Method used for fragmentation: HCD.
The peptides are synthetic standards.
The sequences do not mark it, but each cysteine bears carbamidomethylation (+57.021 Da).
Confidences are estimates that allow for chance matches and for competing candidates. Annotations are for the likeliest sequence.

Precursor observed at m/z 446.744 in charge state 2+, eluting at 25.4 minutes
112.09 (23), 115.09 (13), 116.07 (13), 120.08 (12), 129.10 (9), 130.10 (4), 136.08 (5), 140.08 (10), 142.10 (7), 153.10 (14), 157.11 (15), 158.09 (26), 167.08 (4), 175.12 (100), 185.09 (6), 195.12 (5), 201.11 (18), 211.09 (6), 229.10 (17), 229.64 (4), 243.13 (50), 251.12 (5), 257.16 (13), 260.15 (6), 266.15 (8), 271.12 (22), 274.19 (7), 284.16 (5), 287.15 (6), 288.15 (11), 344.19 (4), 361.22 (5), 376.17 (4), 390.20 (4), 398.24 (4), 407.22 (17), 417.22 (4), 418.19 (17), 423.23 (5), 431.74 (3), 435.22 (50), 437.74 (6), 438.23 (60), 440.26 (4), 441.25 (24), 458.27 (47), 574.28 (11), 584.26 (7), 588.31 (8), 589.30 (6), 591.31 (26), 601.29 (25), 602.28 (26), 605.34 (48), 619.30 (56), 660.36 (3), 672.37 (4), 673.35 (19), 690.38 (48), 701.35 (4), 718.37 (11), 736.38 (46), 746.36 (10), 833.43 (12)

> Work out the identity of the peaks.
R-NH3 immonium (112.09); F immonium (120.08); y1-H2O (157.11); y1-NH3 (158.09); int PS-H2O (167.08); y1 (175.12); int PS (185.09); y4 2+ (229.64); y2-NH3 (257.16); a2 (260.15); int PSV-H2O (266.15); b2-NH3 (271.12); y2 (274.19); int PSV (284.16); b2 (288.15); y3-NH3 (344.19); y3 (361.22); int MFP (376.17); a3 (407.22); b3-NH3 (418.19); b3 (435.22); prec-H2O 2+ (437.74); prec-NH3 2+ (438.23); y4-H2O (440.26); y4-NH3 (441.25); y4 (458.27); y5-NH3 (588.31); a5 (591.31); b5-H2O (601.29); b5-NH3 (602.28); y5 (605.34); b5 (619.30); a6 (690.38); b6 (718.37); y6 (736.38)

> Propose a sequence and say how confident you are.
* RMFPSVR, very high

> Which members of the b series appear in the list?
b2, b3, b5 and b6.

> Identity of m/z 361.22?
The peak at m/z 361.22 belongs to y3, i.e. the last 3 residues (SVR), charge 1+.

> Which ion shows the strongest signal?
Ion y1 is the peak at m/z 175.12: the last residue (R), charge 1+.

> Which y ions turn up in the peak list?
y1, y2, y3, y4, y5 and y6.